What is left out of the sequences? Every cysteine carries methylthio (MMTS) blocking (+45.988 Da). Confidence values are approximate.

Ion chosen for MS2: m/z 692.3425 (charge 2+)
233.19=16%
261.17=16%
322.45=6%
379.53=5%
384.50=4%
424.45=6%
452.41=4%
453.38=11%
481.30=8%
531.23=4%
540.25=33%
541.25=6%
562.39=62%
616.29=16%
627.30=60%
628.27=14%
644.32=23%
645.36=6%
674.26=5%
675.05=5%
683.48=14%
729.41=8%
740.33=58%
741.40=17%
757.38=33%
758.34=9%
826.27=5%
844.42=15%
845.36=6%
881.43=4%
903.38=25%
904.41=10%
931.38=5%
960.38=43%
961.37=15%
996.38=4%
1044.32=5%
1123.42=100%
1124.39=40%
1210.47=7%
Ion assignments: [(540.25, "y4"), (627.30, "y5"), (740.33, "y6"), (903.38, "y7"), (452.41, "y7++"), (960.38, "y8"), (1123.42, "y9"), (562.39, "y9++"), (261.17, "b2"), (481.30, "b4"), (644.32, "b5"), (757.38, "b6"), (844.42, "b7"), (931.38, "b8"), (826.27, "b7-H2O"), (233.19, "a2"), (616.29, "a5"), (729.41, "a6"), (453.38, "y3 or a4"), (683.48, "precursor-H2O++"), (541.25, "y4 iso1"), (628.27, "y5 iso1"), (645.36, "b5 iso1"), (741.40, "y6 iso1"), (758.34, "b6 iso1"), (845.36, "b7 iso1"), (904.41, "y7 iso1"), (961.37, "y8 iso1"), (1124.39, "y9 iso1")]
Candidates: {"FIYGYLSSMFR": "very strong"}
Formula: C67H94N14O16S; Mass error: +0.8 ppm; Matched intensity: 92%; Observed mass: 1382.670 Da; Residues the ladder does not order: F1-I2, M9-R11

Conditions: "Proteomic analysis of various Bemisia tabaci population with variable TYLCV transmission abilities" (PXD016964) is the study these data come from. Organism(s): Bemisia tabaci. Protein cleavage by trypsin. Instrument used: LTQ Orbitrap Velos. Fragment masses are of low resolution, good to about 0.5 m/z.